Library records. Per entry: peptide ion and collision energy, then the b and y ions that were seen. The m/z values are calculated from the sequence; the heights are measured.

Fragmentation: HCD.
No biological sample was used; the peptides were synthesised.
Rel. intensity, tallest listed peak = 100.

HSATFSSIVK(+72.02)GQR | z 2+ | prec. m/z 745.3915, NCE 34
175.119/36 (y1)
225.098/90 (b2)
296.135/15 (b3)
316.145/14 (b6^2)
360.199/13 (y3)
544.251/7 (b5)
560.315/13 (y4)
633.346/62 (y11^2)
659.383/14 (y5)
859.500/20 (y7)
946.532/59 (y8)
1093.600/46 (y9)
1194.648/56 (y10)
1265.685/100 (y11)
1352.717/95 (y12)

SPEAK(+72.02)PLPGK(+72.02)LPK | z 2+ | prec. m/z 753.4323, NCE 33
147.113/24 (y1)
185.092/24 (b2)
244.166/29 (y2)
314.135/31 (b3)
356.224/3 (y6^2)
357.250/4 (y3)
385.172/29 (b4)
561.350/3 (y9^2)
585.288/24 (b5)
614.387/3 (y5)
682.341/4 (b6)
709.916/3 (y12^2)
711.440/55 (y6)
824.524/6 (y7)
921.577/100 (y8)
1121.693/11 (y9)
1192.730/11 (y10)
1321.773/3 (y11)

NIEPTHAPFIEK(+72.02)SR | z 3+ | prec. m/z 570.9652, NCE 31
175.119/48 (y1)
228.134/28 (b2)
262.151/8 (y2)
352.701/5 (y5^2)
357.177/10 (b3)
454.230/1 (b4)
462.267/13 (y3)
474.761/9 (y7^2)
510.280/3 (y8^2)
555.277/1 (b5)
560.793/1 (b10^2)
578.809/14 (y9^2)
591.310/24 (y4)
625.314/1 (b11^2)
677.859/42 (y11^2)
704.394/10 (y5)
725.372/2 (b12^2)
742.381/5 (y12^2)
763.373/5 (b7)
851.462/8 (y6)
860.426/1 (b8)
948.515/100 (y7)
1007.495/6 (b9)
1019.552/25 (y8)
1120.579/1 (b10)
1156.611/9 (y9)
1257.659/2 (y10)

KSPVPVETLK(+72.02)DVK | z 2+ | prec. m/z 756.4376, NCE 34
147.113/24 (y1)
216.134/8 (b2)
246.181/15 (y2)
412.255/8 (b4)
550.814/29 (y9^2)
561.324/6 (y4)
775.456/9 (y6)
904.499/13 (y7)
1003.567/6 (y8)
1100.620/100 (y9)
1199.688/5 (y10)
1266.694/6 (b11)
1296.741/14 (y11)
1383.773/10 (y12)

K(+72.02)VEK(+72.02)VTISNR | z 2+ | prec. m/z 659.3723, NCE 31
175.119/10 (y1)
289.162/7 (y2)
300.192/45 (b2)
345.201/1 (y6^2)
376.194/38 (y3)
429.234/35 (b3)
445.259/1 (y7^2)
489.278/18 (y4)
509.780/2 (y8^2)
559.314/1 (y9^2)
572.316/2 (b9^2)
590.326/65 (y5)
629.350/17 (b4)
689.394/50 (y6)
728.419/5 (b5)
829.467/2 (b6)
889.510/35 (y7)
942.551/1 (b7)
1018.553/100 (y8)
1029.583/1 (b8)
1117.621/17 (y9)

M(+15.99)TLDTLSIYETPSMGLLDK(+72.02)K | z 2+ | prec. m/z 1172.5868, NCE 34
147.113/39 (y1)
249.090/71 (b2)
347.229/80 (y2)
362.174/23 (b3)
462.256/28 (y3)
477.201/35 (b4)
575.340/19 (y4)
578.249/24 (b5)
745.445/61 (y6)
876.486/16 (y7)
1060.571/100 (y9)
1161.618/33 (y10)
1290.661/34 (y11)
1453.724/51 (y12)
1653.840/24 (y14)

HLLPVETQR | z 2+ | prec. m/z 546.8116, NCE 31
175.119/34 (y1)
251.150/100 (b2)
303.178/2 (y2)
316.672/1 (y5^2)
345.203/3 (b6^2)
364.234/17 (b3)
365.198/17 (y6^2)
404.225/10 (y3)
421.740/1 (y7^2)
533.268/2 (y4)
632.336/5 (y5)
689.398/3 (b6)
729.389/91 (y6)
842.473/83 (y7)
955.557/28 (y8)

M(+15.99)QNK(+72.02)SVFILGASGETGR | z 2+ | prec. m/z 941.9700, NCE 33
175.119/15 (y1)
232.140/4 (y2)
276.101/24 (b2)
333.188/16 (y3)
390.144/19 (b3)
462.231/3 (y4)
519.252/10 (y5)
590.260/26 (b4)
606.284/21 (y6)
677.321/12 (y7)
734.343/79 (y8)
847.427/70 (y9)
923.429/5 (b7)
960.511/44 (y10)
1036.513/5 (b8)
1107.579/100 (y11)
1206.648/33 (y12)
1293.680/77 (y13)
1493.796/27 (y14)
1607.839/20 (y15)